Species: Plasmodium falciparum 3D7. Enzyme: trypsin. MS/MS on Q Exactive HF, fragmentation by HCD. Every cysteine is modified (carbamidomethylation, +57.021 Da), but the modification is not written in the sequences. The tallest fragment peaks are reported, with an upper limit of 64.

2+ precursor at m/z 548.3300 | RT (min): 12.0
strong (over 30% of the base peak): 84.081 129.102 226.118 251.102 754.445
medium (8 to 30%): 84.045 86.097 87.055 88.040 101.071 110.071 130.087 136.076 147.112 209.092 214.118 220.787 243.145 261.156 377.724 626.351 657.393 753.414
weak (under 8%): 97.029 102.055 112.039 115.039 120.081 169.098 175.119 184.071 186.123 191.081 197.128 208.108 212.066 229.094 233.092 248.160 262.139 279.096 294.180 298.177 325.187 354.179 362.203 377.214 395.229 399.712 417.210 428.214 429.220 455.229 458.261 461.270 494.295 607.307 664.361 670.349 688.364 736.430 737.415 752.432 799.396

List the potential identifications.
VNKPPVTVNK (99%)

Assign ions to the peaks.
129.102 -> y1-H2O, 754.445 -> y7, 84.081 -> K-NH3 immonium, 147.112 -> y1, 657.393 -> y6, 243.145 -> y2-H2O, 261.156 -> y2, 130.087 -> y1-NH3, 377.724 -> y7²⁺, 214.118 -> b2, 87.055 -> N immonium, 395.229 -> int. PPVT, 461.270 -> y4, 736.430 -> b7, 494.295 -> int. PPVTV, 737.415 -> y7-NH3, 325.187 -> b3-NH3, 294.180 -> int. PPV, 186.123 -> a2, 298.177 -> int. PVT

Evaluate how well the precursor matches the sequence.
The error is +0.6 ppm, given a calculated m/z of 548.3297.